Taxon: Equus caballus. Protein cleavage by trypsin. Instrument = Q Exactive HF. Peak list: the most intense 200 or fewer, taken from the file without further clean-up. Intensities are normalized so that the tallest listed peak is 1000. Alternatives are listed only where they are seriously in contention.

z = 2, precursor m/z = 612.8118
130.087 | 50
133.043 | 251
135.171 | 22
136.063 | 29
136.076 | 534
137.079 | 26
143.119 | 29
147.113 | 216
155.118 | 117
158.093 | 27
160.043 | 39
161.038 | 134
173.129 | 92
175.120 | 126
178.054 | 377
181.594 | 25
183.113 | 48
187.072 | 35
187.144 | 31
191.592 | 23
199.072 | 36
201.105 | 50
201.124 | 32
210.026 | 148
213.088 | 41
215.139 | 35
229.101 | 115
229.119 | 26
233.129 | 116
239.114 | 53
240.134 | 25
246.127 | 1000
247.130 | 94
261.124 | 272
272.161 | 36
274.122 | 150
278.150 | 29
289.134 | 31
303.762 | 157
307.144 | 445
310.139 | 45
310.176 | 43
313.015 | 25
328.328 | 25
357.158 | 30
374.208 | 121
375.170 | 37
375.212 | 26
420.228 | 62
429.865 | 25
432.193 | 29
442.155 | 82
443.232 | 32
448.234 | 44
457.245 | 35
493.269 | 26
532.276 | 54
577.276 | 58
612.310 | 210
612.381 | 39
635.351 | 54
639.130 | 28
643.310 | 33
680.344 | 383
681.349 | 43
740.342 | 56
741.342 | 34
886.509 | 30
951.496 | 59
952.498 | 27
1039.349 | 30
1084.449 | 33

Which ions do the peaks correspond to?
- y1-NH3, 130.087
- a1, 133.043
- imm. Y, 136.076
- imm. Y iso1, 137.079
- y1, 147.113
- int(LT-CO), 187.144
- int(LT), 215.139
- int(PY-CO), 233.129
- a2, 246.127
- a2 iso1, 247.130
- int(PY), 261.124
- int(LTG), 272.161
- b2, 274.122
- y2-H2O, 289.134
- y2, 307.144
- b3-H2O, 357.158
- int(LPY), 374.208
- b3, 375.170
- int(LPY) iso1, 375.212
- y3, 420.228
- b4, 432.193
- y5, 680.344
- y5 iso1, 681.349
- y8, 951.496
- y8 iso1, 952.498

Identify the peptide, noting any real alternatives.
1. C(+57.02)LTGLPYIC(+57.02)K	confident